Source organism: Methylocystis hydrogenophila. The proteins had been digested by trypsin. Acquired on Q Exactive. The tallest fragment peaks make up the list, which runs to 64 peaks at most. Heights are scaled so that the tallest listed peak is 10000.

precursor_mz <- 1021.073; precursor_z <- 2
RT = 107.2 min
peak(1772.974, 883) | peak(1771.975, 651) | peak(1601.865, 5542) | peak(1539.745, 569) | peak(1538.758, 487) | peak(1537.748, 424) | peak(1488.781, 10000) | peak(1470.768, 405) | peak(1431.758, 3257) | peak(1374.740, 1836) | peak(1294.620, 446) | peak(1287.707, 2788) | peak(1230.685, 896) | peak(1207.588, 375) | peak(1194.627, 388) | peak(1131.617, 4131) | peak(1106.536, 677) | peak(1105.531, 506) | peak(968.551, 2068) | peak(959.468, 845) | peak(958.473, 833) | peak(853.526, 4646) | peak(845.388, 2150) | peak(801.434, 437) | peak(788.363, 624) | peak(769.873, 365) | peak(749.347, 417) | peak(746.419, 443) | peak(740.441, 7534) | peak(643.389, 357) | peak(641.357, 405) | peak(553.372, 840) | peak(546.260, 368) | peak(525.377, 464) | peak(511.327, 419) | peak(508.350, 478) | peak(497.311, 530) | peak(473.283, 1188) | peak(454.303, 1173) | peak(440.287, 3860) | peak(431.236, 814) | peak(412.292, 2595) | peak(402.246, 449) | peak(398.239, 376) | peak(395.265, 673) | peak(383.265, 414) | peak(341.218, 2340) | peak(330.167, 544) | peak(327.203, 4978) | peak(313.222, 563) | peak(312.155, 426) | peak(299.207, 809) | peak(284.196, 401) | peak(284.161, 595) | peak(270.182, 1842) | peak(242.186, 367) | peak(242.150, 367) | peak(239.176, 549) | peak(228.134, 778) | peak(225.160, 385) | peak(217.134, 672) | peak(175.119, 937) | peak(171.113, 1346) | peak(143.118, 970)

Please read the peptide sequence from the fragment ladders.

Converting the precursor at m/z 1021.073 (2+) to neutral mass gives 2040.131 Da.

With water plus a proton (19.018) as the starting point, the y ladder from the C-terminus reads:
y1 175.119: +156.101 = R
y3 402.246: +227.127 = tentatively A + R, or L/I + N, or Q + V, order unknown
y4 473.283: +71.037 = A
y6 643.389: +170.106 = tentatively A + V, or G + L/I, order unknown
y7 740.441: +97.052 = P
y8 853.526: +113.085 = L/I
y9 968.551: +115.025 = D
y10 1131.617: +163.066 = Y
y11 1230.685: +99.068 = V
y12 1287.707: +57.022 = G
y13 1374.740: +87.033 = S
y14 1431.758: +57.018 = G
y15 1488.781: +57.023 = G
y16 1601.865: +113.084 = L/I
y18 1771.975: +170.110 = tentatively A + V, or G + L/I, order unknown
What is left from the last y ion to MH+: 269.16 = a gap, not read here

Here is the b series, read from the N-terminus and starting from a proton (1.007):
b2 171.113: +170.106 = tentatively A + V, or G + L/I, order unknown
b3 270.182: +99.069 = V
b4 327.203: +57.021 = G
b5 440.287: +113.084 = L/I
b6 553.372: +113.085 = L/I

These singly charged ions give only part of the sequence: [gap 170.106]VGLLGGSGVYDLP[gap 170.106]A[gap 227.127]R. L stands for leucine or isoleucine, which have the same mass.

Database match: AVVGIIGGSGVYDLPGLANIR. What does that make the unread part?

Gap 170.106 -> AV (170.106)
Gap 170.106 -> GL (170.106)
Gap 227.127 -> NI (227.127)
Total: 2040.137 Da calculated, 2040.131 Da from the precursor.

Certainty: 0.99
Peak labels: 175.119 is y1+, 402.246 is y3+, 473.283 is y4+, 643.389 is y6+, 740.441 is y7+, 853.526 is y8+, 968.551 is y9+, 1131.617 is y10+, 1230.685 is y11+, 1287.707 is y12+, 1374.740 is y13+, 1431.758 is y14+, 1488.781 is y15+, 1601.865 is y16+, 801.434 is y16++, 1771.975 is y18+, 171.113 is b2+, 270.182 is b3+, 327.203 is b4+, 440.287 is b5+, 553.372 is b6+, 1470.768 is y15-H2O+, 143.118 is a2+, 242.186 is a3+, 299.207 is a4+, 412.292 is a5+, 525.377 is a6+, 228.134 is internal-NI, 242.150 is internal-GLA, 284.196 is internal-GII, 341.218 is internal-GIIG, 383.265 is internal-VGII, 1772.974 is y18+ 13C